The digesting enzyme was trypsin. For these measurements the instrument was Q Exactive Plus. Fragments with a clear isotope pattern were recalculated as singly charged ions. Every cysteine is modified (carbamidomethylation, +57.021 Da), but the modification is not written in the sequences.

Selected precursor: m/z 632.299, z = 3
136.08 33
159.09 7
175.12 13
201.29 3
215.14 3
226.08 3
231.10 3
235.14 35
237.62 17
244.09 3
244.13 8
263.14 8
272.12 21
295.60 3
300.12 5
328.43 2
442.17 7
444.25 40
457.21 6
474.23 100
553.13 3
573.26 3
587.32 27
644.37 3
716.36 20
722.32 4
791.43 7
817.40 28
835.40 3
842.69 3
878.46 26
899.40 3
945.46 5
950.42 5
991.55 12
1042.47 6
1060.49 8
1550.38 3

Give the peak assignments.
immonium Y at 136.08, immonium W at 159.09, y1 at 175.12, TE internal at 231.10, a2 at 235.14, y4++ at 237.62, DQ internal at 244.09, b2 at 263.14, VN[Deamidated]G internal at 272.12, PSD internal at 300.12, y4-NH3 at 457.21, y4 at 474.23, y5 at 587.32, y6 at 716.36, b6 at 722.32, y7 at 817.40, b7 at 835.40, y8 at 945.46, b8 at 950.42, y9-H2O at 1042.47, y9 at 1060.49

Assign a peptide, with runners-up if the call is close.
YVN[Deamidated]GTWLDQTEIPSDR
Match probability: 95%